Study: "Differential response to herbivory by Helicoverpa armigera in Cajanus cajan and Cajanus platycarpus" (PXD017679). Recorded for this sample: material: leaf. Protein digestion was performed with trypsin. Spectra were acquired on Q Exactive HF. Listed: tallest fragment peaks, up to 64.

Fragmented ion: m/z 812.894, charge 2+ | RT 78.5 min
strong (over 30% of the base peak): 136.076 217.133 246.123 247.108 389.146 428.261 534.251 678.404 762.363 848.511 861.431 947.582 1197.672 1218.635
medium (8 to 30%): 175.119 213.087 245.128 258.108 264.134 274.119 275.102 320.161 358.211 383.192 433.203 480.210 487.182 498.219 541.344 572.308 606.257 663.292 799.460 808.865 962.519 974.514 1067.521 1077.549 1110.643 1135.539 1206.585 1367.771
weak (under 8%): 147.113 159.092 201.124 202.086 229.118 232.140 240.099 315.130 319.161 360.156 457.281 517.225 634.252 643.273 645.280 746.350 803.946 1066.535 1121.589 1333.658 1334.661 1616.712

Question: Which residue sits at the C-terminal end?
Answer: Residue: lysine (K).

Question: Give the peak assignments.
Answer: 147.113 [y1]; 319.161 [y3]; 433.203 [y4]; 534.251 [y5]; 663.292 [y6]; 762.363 [y7]; 861.431 [y8]; 974.514 [y9]; 1121.589 [y10]; 1218.635 [y11]; 1333.658 [y12]; 517.225 [y5-NH3]; 645.280 [y6-H2O]; 274.119 [b2-H2O]; 275.102 [b2-NH3]; 389.146 [b3-H2O]; 487.182 [b4-NH3]; 634.252 [b5-NH3]; 746.350 [b6-H2O]; 264.134 [a2]; 358.211 [PFI internal]; 360.156 [DPF internal]; 457.281 [PFIV internal]; 136.076 [imm Y]; 1334.661 [y12 M+1]

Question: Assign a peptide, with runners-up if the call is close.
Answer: QYDPFIVVETNGDK
P(correct): 0.99
Apparently also in the isolation window: QEGLSYVGIHIPVGR, charge 2, m/z 812.94; its peaks: 175.119 [y1]; 232.140 [y2]; 258.108 [b2]; 315.130 [b3]; 428.261 [y4]; 541.344 [y5]; 678.404 [y6]; 848.511 [y8]; 947.582 [y9]; 1110.643 [y10]; 1197.672 [y11]; 1367.771 [y13]